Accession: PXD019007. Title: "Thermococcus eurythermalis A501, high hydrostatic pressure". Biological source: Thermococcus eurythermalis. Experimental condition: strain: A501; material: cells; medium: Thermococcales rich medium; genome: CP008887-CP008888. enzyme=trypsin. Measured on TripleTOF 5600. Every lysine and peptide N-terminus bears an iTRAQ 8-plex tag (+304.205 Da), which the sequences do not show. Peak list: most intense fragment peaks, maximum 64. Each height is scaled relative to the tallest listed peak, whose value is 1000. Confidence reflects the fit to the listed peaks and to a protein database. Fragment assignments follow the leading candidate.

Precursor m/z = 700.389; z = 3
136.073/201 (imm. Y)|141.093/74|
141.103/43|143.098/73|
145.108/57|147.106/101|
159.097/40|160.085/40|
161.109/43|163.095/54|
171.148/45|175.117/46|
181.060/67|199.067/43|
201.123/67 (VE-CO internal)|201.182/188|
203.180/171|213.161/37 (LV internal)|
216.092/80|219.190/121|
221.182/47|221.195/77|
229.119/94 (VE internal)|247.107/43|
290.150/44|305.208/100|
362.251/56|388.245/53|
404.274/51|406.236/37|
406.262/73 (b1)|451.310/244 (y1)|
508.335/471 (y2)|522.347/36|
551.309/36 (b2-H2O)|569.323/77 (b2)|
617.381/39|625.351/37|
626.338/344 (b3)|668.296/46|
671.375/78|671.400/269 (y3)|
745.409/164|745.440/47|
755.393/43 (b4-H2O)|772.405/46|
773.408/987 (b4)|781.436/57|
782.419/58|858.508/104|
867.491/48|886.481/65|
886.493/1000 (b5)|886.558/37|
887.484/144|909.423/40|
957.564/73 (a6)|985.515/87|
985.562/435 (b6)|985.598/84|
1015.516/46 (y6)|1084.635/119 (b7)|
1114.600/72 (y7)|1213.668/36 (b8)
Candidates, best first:
* TYGFLVVESQYGK (confidence 99%)
Calculated mass: 2098.1560 Da
Intensity explained: 61%
Cleavages seen: 11 of 12
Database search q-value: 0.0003
From protein: Signal recognition particle 19 kDa protein (srp19, A0A097QR22)
Residues: 68-80
Taxon: Thermococcus eurythermalis
Observed mass: 2098.145 Da